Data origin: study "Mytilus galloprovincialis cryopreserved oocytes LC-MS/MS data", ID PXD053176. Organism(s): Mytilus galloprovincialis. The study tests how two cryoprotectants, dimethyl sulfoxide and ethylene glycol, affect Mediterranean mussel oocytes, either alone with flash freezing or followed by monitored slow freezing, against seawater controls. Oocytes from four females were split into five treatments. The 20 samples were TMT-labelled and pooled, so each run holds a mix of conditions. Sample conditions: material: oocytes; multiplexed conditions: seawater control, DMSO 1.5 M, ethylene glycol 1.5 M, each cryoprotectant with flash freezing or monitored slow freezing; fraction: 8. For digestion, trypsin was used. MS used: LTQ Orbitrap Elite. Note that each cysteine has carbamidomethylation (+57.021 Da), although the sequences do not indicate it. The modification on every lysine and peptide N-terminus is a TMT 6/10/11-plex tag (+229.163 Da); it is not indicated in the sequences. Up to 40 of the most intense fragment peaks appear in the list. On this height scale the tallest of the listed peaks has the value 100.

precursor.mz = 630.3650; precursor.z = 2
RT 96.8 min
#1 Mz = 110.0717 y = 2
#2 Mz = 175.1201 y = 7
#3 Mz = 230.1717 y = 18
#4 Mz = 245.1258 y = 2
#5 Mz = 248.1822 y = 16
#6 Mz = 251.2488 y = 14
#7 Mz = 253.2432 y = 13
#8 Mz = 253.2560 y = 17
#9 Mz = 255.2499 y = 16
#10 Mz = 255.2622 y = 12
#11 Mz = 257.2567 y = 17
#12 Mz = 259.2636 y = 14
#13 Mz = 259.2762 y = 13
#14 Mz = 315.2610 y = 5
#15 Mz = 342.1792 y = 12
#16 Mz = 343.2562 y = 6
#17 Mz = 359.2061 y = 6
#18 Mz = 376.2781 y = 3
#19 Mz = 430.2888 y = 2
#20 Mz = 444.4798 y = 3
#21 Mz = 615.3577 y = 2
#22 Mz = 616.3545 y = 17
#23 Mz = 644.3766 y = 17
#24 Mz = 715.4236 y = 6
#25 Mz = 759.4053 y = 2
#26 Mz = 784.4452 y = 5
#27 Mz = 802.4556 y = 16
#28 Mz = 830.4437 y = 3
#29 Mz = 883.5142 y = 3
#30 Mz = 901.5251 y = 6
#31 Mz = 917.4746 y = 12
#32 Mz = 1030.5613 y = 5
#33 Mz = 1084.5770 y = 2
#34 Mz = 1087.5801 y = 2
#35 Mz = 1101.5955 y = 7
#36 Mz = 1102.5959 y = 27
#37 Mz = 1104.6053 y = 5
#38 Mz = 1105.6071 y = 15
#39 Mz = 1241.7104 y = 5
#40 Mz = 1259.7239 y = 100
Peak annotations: y1 175.1201 | y3 359.2061 | y6 644.3766 | y7 759.4053 | y8 830.4437 | y9 917.4746 | b1 343.2562 | b2 430.2888 | b4 616.3545 | b5 715.4236 | b6 802.4556 | b7 901.5251 | y2-NH3 245.1258 | y3-NH3 342.1792 | b6-H2O 784.4452 | b7-H2O 883.5142 | a1 315.2610 | precursor 1259.7239 | tag ion 230.1717
Leading candidate: LSADVSVPSR (prob. 99%)
PTMs: only the fixed ones | Formula: C51[13C]4H95N14[15N]O18 | Calculated mass: 1258.7084 Da | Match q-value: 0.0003 | From protein: Vitellinogen open beta-sheet domain-containing protein (MGAL_10B011716, A0A8B6HL13) | Order taken from the database: P8-S9